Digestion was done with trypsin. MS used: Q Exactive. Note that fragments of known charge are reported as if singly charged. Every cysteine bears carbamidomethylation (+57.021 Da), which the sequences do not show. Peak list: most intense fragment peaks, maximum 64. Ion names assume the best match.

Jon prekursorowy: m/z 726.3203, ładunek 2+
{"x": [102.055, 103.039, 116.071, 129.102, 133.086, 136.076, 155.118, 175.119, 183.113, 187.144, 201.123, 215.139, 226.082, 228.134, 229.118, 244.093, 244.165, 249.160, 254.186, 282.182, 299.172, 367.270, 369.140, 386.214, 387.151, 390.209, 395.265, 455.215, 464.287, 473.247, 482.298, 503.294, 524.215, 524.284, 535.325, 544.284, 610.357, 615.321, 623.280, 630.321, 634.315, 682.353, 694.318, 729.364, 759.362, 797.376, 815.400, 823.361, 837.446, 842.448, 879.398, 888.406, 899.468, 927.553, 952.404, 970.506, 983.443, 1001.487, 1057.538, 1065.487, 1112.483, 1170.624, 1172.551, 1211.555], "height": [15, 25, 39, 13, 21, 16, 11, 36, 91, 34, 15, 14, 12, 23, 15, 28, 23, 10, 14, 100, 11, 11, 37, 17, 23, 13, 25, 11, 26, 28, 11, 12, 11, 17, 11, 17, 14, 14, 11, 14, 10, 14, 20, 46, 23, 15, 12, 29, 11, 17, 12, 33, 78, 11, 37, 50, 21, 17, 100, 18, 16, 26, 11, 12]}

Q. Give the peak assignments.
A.
m/z 102.055: a1
m/z 175.119: y1
m/z 226.082: b2-H2O
m/z 244.093: b2
m/z 369.140: b3-H2O
m/z 387.151: b3
m/z 524.215: y4
m/z 623.280: y5
m/z 630.321: y6-CH4SO
m/z 694.318: y6
m/z 759.362: y7-CH4SO
m/z 823.361: y7
m/z 888.406: y8-CH4SO
m/z 952.404: y8
m/z 1001.487: y9-CH4SO
m/z 1065.487: y9

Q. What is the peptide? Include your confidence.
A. ENE[+14.0157]LEEAVM[+15.9949]SDR
Estimated confidence: 0.90

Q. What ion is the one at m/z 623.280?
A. The signal at m/z 623.280 corresponds to y5, namely the last 5 residues (VMSDR), charge 1+.